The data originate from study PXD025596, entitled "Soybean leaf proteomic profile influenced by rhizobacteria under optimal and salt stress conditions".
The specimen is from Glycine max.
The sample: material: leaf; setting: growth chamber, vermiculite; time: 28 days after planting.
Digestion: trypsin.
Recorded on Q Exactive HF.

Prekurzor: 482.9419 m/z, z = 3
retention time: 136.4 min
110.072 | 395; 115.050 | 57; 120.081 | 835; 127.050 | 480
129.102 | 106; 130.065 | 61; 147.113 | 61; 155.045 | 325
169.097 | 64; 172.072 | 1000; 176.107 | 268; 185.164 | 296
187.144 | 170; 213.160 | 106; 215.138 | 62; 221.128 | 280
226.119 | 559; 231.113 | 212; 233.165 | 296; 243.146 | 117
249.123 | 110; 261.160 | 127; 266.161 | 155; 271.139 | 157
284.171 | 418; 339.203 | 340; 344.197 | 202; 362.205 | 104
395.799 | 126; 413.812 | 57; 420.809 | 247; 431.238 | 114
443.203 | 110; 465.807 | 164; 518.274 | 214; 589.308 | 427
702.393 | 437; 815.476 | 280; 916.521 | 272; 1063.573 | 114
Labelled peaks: 110.072 Imm-H; 120.081 Imm-F; 129.102 y1-H2O; 147.113 y1; 155.045 b2-NH3; 172.072 b2; 185.164 internal-VI-CO; 187.144 internal-TL-CO; 213.160 internal-VI; 215.138 internal-TL; 221.128 internal-FT-CO; 231.113 internal-FT-H2O; 233.165 internal-IF-CO; 243.146 a3; 249.123 internal-FT; 261.160 internal-IF; 266.161 y2-H2O; 271.139 b3; 284.171 y2; 344.197 internal-IFT-H2O; 362.205 internal-IFT; 431.238 y3; 443.203 internal-ASFH; 518.274 y4; 589.308 y5; 702.393 y6; 815.476 y7; 916.521 y8
Best hit: GNVIFTLLASFHK (0.99)
Modifications: none | Matched intensity: 74% | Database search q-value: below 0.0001 | Observed mass: 1445.804 Da